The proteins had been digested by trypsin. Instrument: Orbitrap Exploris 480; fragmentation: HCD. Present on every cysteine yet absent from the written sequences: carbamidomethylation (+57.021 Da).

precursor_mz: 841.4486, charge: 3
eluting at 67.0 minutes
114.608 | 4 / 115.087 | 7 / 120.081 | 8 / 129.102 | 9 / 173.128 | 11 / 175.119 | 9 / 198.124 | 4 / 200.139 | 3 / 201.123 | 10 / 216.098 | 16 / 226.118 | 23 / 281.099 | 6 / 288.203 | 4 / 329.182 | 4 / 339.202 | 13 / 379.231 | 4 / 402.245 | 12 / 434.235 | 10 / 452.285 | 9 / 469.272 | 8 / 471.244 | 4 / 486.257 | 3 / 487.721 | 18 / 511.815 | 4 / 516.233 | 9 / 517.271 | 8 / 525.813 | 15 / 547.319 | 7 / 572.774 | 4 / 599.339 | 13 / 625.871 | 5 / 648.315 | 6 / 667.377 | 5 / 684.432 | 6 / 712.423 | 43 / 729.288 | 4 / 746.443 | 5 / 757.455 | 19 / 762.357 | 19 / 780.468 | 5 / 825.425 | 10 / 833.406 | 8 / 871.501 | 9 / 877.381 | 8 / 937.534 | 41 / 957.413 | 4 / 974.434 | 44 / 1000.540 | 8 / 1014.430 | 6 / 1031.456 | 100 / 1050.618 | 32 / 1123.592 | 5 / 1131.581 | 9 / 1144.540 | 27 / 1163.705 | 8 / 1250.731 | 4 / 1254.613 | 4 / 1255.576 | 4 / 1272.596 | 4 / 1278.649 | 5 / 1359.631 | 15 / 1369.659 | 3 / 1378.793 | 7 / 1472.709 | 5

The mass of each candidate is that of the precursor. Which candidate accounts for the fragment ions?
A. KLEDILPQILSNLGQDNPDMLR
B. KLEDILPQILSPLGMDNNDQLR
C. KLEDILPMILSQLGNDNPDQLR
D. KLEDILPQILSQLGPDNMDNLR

Answer: D, KLEDILPQILSQLGPDNMDNLR.

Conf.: 99%
Peak labels: 1031.456 -> y9; 974.434 -> y8; 712.423 -> b6; 937.534 -> b8; 1050.618 -> b9; 1144.540 -> y10; 226.118 -> int PQ; 762.357 -> y6; 487.721 -> y8^2; 216.098 -> int SQ; 1359.631 -> y12; 525.813 -> b9^2; 339.202 -> int LPQ; 599.339 -> b5; 402.245 -> y3; 173.128 -> int LS-CO; 201.123 -> int LS; 452.285 -> int ILPQ; 175.119 -> y1; 516.233 -> y9^2; 469.272 -> b8^2; 1163.705 -> b10; 877.381 -> y7; 517.271 -> y4; 1378.793 -> b12; 1014.430 -> y9-NH3; 648.315 -> y5; 684.432 -> a6; 625.871 -> b11^2; 667.377 -> int PQILSQ; 1472.709 -> y13; 746.443 -> b13^2; 329.182 -> int LSQ; 1272.596 -> y11; 1250.731 -> b11; 1255.576 -> y11-NH3; 572.774 -> y10^2; 471.244 -> int LEDI; 198.124 -> int PQ-CO; 288.203 -> y2; 957.413 -> y8-NH3; 486.257 -> b4